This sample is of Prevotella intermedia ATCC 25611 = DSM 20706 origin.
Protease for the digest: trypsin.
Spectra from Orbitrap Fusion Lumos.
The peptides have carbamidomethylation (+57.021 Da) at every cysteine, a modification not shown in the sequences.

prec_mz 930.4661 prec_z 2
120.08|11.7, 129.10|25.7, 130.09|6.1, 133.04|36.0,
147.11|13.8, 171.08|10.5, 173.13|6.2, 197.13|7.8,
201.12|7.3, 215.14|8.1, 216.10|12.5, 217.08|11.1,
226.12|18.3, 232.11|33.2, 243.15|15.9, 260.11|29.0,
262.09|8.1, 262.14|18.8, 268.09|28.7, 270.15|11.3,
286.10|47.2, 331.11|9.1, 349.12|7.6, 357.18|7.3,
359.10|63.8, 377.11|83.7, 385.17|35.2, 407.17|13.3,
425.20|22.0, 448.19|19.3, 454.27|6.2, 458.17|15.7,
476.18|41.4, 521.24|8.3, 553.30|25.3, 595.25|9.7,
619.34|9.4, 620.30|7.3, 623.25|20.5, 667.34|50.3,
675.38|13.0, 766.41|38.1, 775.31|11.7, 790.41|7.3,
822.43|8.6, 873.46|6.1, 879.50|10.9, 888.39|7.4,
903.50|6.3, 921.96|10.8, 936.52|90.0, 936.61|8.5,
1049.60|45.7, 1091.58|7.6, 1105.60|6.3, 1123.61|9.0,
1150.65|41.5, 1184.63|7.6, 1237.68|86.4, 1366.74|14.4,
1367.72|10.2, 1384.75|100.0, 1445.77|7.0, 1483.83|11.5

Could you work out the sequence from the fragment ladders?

The precursor, m/z 930.4661 with charge state 2+, has neutral mass 1858.918 Da.

Reading from the C-terminal end, the y series starts at water plus a proton (19.018):
y1 147.11: +128.09 = K
y2 262.14: +115.03 = D
y3 425.20: +163.06 = Y
y4 553.30: +128.10 = K
y5 667.34: +114.04 = N
y6 766.41: +99.07 = V
y7 879.50: +113.09 = L/I
y8 936.52: +57.02 = G
y9 1049.60: +113.08 = L/I
y10 1150.65: +101.05 = T
y11 1237.68: +87.03 = S
y12 1384.75: +147.07 = F
y13 1483.83: +99.08 = V
Final y -> MH+: 376.09 = an unassigned stretch

b ions in order from the N-terminus, measured from a proton (1.007):
b2 217.08: +216.07 = possibly D + T, or E + S (order not shown)
b3 377.11: +160.03 = C(+57.02)
b4 476.18: +99.07 = V
b5 623.25: +147.07 = F

Putting the steps together: [gap 216.07]CVFSTLGLVNKYDK. This is not a full sequence. Any L could be I.

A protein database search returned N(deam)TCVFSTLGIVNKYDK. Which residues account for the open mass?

The gap of 216.07 is N(deam)T, calculated 216.075.
Total: 1858.914 Da calculated, 1858.918 Da from the precursor.

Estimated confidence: 98%
Annotation:
- 147.11: y_1
- 262.14: y_2
- 425.20: y_3
- 553.30: y_4
- 667.34: y_5
- 766.41: y_6
- 879.50: y_7
- 936.52: y_8
- 1049.60: y_9
- 1150.65: y_10
- 1237.68: y_11
- 619.34: y_11++
- 1384.75: y_12
- 1483.83: y_13
- 822.43: y_14++
- 217.08: b_2
- 377.11: b_3
- 476.18: b_4
- 623.25: b_5
- 129.10: y_1-H2O
- 130.09: y_1-NH3
- 1366.74: y_12-H2O
- 1367.72: y_12-NH3
- 359.10: b_3-H2O
- 458.17: b_4-H2O
- 349.12: a_3
- 448.19: a_4
- 595.25: a_5
- 197.13: int TL-H2O
- 215.14: int TL
- 232.11: int CV-CO
- 243.15: int NK
- 260.11: int CV
- 262.09: int TC
- 407.17: int CVF
- 521.24: int NKYD
- 120.08: Imm-F
- 133.04: Imm-C(cam)